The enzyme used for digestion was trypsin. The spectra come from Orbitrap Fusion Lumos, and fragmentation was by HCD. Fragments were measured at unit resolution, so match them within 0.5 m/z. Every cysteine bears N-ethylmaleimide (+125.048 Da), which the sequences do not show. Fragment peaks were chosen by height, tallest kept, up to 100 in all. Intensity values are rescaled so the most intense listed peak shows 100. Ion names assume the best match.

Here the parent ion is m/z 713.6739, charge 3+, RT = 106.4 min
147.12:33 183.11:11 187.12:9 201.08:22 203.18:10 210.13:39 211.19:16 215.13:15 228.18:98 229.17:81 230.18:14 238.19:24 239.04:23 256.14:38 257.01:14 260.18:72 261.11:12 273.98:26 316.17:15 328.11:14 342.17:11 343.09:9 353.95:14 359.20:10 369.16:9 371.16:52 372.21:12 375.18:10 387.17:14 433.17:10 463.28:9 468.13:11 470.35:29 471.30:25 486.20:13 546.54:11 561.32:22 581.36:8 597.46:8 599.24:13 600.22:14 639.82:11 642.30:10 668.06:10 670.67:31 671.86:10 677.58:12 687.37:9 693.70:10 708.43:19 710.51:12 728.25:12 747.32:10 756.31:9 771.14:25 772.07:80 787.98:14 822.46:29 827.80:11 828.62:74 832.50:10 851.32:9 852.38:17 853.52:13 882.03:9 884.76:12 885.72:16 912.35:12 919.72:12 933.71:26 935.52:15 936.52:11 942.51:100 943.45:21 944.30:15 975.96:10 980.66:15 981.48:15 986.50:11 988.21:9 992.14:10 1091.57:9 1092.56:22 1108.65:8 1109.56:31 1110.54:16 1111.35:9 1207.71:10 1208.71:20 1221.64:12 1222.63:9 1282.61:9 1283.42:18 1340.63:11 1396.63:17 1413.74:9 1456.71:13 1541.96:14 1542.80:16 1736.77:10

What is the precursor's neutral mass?
2138.000 Da, which is the difference m/z − 1.00728 multiplied by 3.

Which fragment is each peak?
147.12 y1
260.18 y2
375.18 y3
561.32 y4
708.43 y5
822.46 y6
935.52 y7
1221.64 y10
771.14 y13++
933.71 y16++
387.17 b4
486.20 b5
599.24 b6
256.14 b3-H2O
369.16 b4-H2O
581.36 b6-H2O
359.20 a4
936.52 y7 M+1
1222.63 y10 M+1

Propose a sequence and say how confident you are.
GDTLVLGDM(+15.99)DGNLNFWDLK
Conf.: high

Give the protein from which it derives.
WD repeat-containing protein 11 (WDR11, Q9BZH6, Homo sapiens), residues 720 to 738; it is shared, with other genes numbering 1.

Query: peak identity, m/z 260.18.
m/z 260.18 is identified as y2, representing the last 2 residues (LK), charge 1+.